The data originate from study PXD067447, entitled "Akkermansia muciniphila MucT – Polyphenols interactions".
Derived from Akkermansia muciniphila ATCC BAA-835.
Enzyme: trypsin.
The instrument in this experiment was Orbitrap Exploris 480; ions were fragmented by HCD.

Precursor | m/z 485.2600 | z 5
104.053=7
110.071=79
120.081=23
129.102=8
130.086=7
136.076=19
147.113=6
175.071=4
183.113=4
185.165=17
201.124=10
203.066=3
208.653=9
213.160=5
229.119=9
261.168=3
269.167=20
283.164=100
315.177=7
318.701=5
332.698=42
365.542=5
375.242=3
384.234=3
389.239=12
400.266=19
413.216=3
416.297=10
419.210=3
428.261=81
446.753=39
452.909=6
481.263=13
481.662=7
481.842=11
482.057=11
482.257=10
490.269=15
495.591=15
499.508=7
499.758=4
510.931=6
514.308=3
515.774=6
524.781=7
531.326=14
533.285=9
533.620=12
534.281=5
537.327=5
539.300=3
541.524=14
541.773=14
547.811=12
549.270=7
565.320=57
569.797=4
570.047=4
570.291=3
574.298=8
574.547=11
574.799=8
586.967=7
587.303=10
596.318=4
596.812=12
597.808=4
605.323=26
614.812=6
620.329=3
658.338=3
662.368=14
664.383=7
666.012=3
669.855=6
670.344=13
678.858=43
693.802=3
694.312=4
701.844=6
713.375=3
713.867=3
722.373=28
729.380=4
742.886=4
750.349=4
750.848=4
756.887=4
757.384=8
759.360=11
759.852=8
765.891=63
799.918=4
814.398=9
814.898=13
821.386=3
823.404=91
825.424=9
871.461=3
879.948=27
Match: RGTLHVLDSSFDRIYMDRLK (0.99)
Modifications: none | Chemical formula: C106H172N32O31S | Mass error: +2.0 ppm | Cleavages seen: 16 of 19 | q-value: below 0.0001 | Organism: Akkermansia muciniphila | Stretches of unproven order: R1-T3, R18-L19
Fragment annotation:
ion	m/z
y1	147.113
y3	416.297
y3^2	208.653
y4	531.326
y5	662.368
y6	825.424
y6^2	413.216
y8^2	547.811
y8^3	365.542
y9^2	605.323
y10^2	678.858
y10^3	452.909
y11^2	722.373
y12^2	765.891
y12^3	510.931
y13^2	823.404
y13^3	549.270
y14^2	879.948
y14^3	586.967
b3	315.177
b4	428.261
b5	565.320
b5^2	283.164
b6	664.383
b6^2	332.698
b7^2	389.239
b8^2	446.753
b9^2	490.269
b13^2	742.886
b13^3	495.591
b14^3	533.285
y1-H2O	129.102
y1-NH3	130.086
y8-NH3^2	539.300
y9-H2O^2	596.318
y9-NH3^2	596.812
y10-H2O^2	669.855
y10-NH3^2	670.344
y11-H2O^2	713.375
y11-NH3^2	713.867
y12-H2O^2	756.887
y13-H2O^2	814.398
y13-NH3^2	814.898
b9-H2O^2	481.263
b10-H2O^2	524.781
a4	400.266
a5	537.327
parent-H2O^5	481.662
internal-SS	175.071
internal-VL-CO	185.165
internal-LD-CO	201.124
internal-DS	203.066
internal-VL	213.160
internal-LD	229.119
imm. M	104.053
imm. H	110.071
imm. F	120.081
imm. Y	136.076
b14^3 iso1	533.620
y14^3 iso1	587.303